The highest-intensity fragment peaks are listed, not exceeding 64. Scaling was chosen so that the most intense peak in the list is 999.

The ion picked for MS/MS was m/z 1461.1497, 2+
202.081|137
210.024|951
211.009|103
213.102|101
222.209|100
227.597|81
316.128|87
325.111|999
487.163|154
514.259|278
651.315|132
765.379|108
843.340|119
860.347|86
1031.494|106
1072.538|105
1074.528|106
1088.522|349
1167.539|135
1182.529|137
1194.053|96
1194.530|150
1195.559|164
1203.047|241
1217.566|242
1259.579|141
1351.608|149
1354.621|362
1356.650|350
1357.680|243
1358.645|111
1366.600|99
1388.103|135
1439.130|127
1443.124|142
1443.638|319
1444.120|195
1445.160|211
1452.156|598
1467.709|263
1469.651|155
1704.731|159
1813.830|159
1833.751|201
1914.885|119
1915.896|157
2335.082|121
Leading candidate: SNWEAGNTFTC(+57.02)SVLHEGLH(+15.99)NHHTEK
Probability: 65%
Other possibilities: SNWEAGNTFTC(+57.02)SVLHEGLHNH(+15.99)HTEK - 5%; none of these - 30%
Localization is not certain.
Precursor neutral mass: 2920.285 Da
Assignments, assuming the first:
y(4) 514.259
y(5) 651.315
y(8) 1031.494
y(9) 1088.522
y(10) 1217.566
y(11) 1354.621
y(12) 1467.709
y(15) 1813.830
y(16) 1914.885
y(20)^2+ 1167.539
y(21)^2+ 1203.047
b(2) 202.081
b(8) 860.347
b(15) 1704.731
b(16) 1833.751
b(24)^2+ 1388.103
y(21)-18^2+ 1194.053
y(21)-17^2+ 1194.530
y(23)-18^2+ 1351.608
b(8)-17 843.340
p-18^2+ 1452.156
int. WE 316.128
y(16) iso1 1915.896

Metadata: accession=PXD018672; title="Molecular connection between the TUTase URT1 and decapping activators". The biological source of the sample is Arabidopsis thaliana. Anti-myc or anti-GFP magnetic bead IP from flower extracts, formaldehyde crosslinking in some; trypsin digestion; nanoLC-MS/MS on Q Exactive+ or TripleTOF 5600; spectral count quantification. Protein cleavage by trypsin.